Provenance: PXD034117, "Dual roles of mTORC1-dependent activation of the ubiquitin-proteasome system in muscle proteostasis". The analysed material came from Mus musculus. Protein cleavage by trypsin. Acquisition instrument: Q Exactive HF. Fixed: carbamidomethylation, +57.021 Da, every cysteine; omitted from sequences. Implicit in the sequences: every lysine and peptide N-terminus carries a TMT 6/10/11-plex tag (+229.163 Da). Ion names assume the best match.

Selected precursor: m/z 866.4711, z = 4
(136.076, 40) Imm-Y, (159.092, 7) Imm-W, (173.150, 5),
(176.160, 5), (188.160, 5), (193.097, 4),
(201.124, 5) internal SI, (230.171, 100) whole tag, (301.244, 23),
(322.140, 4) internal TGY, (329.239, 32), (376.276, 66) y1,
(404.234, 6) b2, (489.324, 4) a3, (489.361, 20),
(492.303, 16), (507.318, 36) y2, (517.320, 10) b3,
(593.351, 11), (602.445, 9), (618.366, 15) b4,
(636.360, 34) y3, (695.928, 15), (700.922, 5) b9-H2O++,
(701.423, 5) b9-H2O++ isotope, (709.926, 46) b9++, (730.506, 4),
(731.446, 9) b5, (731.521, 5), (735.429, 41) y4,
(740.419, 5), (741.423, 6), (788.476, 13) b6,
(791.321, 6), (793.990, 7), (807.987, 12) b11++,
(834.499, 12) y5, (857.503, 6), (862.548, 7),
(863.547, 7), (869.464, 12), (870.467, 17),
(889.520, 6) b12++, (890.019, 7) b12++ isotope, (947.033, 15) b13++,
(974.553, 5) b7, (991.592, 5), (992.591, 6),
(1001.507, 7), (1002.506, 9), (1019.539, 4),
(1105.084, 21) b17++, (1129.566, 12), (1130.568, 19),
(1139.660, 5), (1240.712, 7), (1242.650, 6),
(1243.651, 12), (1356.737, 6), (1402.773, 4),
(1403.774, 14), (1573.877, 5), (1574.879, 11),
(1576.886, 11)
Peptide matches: {"SSITLGWSKPVYDGGSDVTGYVVEMK": "99%"}
Precursor mass error: +5.5 ppm
Intensity explained: 59%
Source protein: Titin (Ttn, A2ASS6)
Position in protein: 28970-28995
Taxon: Mus musculus
Measured neutral mass: 3461.855 Da
Order not shown by the fragments: S1-S2, S8-K9, P10-V11, G14-D17, V18-Y21